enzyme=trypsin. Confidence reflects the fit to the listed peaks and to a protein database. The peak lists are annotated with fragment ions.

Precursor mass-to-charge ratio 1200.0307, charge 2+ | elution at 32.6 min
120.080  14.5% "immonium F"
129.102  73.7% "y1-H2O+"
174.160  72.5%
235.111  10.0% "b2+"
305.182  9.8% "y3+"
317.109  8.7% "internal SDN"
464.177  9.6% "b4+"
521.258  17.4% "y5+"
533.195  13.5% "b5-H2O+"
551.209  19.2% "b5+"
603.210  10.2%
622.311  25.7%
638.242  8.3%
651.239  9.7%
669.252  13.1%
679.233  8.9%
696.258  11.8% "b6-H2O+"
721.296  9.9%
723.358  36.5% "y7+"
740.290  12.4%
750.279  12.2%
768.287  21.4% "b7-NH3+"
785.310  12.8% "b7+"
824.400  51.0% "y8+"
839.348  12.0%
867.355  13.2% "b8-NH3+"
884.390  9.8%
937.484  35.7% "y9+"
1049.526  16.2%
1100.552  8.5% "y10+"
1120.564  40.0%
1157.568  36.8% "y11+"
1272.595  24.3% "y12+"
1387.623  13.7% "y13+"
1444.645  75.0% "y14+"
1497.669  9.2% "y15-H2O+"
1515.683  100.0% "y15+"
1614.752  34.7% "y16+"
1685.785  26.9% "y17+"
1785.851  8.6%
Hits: {"FSDNSYAVAGDDGYLTTTTDASK": "almost certain, 99%"}
Explained intensity: 72% | Bond coverage: 16 of 22 | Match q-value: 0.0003 | Observed mass: 2398.047 Da | Residues whose order the peaks leave open: F1-S2, D3-N4, T19-D20, A21-K23